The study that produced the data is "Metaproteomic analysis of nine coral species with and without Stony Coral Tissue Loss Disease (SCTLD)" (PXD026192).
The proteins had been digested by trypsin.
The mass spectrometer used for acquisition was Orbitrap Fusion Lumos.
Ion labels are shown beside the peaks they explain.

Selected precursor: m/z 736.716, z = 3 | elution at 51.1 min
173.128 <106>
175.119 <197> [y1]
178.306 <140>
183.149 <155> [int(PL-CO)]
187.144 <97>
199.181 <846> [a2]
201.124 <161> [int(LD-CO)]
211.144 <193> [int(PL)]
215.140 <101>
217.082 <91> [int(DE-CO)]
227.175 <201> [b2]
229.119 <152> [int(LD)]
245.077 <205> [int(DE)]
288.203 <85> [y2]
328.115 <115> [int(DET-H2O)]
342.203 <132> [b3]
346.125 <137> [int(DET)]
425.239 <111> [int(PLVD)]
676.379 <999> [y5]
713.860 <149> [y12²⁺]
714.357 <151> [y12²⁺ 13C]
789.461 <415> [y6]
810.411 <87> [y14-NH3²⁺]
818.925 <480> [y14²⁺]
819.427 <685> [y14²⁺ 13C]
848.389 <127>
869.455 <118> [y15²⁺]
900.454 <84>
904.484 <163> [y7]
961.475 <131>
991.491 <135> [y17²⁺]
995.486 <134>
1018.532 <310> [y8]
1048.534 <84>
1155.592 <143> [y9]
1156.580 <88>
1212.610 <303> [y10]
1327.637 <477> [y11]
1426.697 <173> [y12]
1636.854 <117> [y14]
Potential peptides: {"ILDETPLVDGHNDIPYQIR": "very strong, 99%"}
PTMs: none; Formula: C98H154N26O32; Share of listed intensity explained: 88%; Bonds covered: 14 of 18; Precursor neutral mass: 2207.126 Da